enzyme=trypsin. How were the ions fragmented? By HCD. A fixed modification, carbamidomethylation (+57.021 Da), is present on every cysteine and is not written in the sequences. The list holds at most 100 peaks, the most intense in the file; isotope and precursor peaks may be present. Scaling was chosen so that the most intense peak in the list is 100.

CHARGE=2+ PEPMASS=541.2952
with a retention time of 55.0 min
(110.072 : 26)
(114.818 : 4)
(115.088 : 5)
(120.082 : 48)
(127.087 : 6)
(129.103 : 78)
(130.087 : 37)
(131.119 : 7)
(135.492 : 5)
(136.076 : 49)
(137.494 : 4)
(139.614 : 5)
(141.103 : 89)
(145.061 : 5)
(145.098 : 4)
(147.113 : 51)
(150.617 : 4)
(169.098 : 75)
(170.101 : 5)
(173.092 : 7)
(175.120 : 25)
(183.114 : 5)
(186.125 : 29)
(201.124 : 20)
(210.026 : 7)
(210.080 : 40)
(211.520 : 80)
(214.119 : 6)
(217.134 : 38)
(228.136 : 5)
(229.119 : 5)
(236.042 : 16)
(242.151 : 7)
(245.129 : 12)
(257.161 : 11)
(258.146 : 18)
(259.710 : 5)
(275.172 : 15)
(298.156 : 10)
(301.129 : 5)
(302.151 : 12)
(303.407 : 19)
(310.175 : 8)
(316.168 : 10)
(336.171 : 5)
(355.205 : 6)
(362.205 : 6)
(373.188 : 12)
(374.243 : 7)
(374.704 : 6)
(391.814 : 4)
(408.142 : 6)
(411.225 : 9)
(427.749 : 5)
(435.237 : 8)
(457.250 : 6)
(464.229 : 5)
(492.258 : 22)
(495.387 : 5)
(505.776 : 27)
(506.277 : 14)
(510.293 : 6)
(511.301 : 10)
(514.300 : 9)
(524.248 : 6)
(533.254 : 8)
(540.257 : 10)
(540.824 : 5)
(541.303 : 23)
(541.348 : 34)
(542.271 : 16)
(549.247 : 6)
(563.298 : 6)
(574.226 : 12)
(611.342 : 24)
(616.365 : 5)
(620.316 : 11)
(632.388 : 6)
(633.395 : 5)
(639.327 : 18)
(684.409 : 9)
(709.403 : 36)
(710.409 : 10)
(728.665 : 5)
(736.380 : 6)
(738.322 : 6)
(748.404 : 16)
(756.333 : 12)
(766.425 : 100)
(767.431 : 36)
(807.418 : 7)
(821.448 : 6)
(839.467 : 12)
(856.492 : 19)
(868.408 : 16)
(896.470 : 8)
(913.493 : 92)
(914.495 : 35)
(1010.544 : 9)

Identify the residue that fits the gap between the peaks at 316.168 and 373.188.
Spacing 57.020 -> glycine (G), residue mass 57.021.

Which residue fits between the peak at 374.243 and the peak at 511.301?
A gap of 137.058 fits histidine (H), residue mass 137.059.

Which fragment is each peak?
147.11 [y1], 275.17 [y2], 374.24 [y3], 511.30 [y4], 709.40 [y6], 355.21 [y6++], 766.43 [y7], 913.49 [y8], 457.25 [y8++], 1010.54 [y9], 505.78 [y9++], 169.10 [b2], 316.17 [b3], 373.19 [b4], 807.42 [b8], 129.10 [y1-H2O], 130.09 [y1-NH3], 257.16 [y2-H2O], 258.15 [y2-NH3], 896.47 [y8-NH3], 298.16 [b3-H2O], 141.10 [a2], 217.13 [int. PF-CO], 228.14 [int. VQ], 245.13 [int. PF], 302.15 [int. PFG], 336.17 [int. PTH], 435.24 [int. PTHV], 563.30 [int. PTHVQ], 110.07 [Imm-H], 120.08 [Imm-F], 170.10 [b2 13C], 506.28 [y9++ 13C], 710.41 [y6 13C], 767.43 [y7 13C], 914.50 [y8 13C]

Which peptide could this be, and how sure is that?
APFGPTHVQK (confidence 99%)